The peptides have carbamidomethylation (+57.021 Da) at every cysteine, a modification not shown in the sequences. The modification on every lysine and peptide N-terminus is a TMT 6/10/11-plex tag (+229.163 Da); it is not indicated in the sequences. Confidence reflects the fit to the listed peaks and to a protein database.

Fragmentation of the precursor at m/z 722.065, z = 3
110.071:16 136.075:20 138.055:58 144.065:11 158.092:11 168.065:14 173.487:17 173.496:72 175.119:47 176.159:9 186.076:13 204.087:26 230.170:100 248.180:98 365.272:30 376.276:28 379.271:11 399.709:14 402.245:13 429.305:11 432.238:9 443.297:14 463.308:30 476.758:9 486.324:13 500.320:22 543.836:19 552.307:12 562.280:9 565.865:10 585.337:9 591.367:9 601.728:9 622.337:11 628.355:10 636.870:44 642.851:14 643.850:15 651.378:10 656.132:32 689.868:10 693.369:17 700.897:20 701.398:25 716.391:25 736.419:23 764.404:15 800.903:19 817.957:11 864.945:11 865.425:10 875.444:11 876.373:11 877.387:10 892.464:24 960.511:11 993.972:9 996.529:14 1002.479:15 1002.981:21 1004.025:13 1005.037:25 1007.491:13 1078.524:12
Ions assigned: y1 +R = 175.12, y4 +GAV = 402.25, y6 +YQ = 693.37, y7 +A = 764.40, y8 +Q = 892.46, y9 +D = 1007.49, y10 +A = 1078.52, b3²⁺ +KGL = 379.27, b4²⁺ +Q = 443.30, b5²⁺ +N = 500.32, b6²⁺ +S = 543.84, b8²⁺ +AD = 636.87, b9²⁺ +Q = 700.90, b10²⁺ +A = 736.42, b11²⁺ +Y = 817.96, y1-NH3 = 158.09, y8-NH3 = 875.44, b8-NH3²⁺ = 628.36, precursor-NH3³⁺ = 716.39, imm Y = 136.08, cleaved tag = 230.17, b9²⁺ isotope = 701.40
What it could be: {"KGLQNSADQAYQGAVR": "almost certain"}
Modified residues: only the fixed ones; Theoretical neutral mass: 2163.1802 Da; Intensity explained: 39%; Cleavages seen: 11 of 15; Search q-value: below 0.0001; Precursor neutral mass: 2163.173 Da

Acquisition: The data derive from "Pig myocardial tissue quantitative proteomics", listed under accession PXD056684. The analysed material came from Sus scrofa domesticus. Conditions of this sample: strain: Large White; material: myocardial tissue. Protease for the digest: trypsin. Recorded with HCD fragmentation (instrument: Orbitrap Fusion).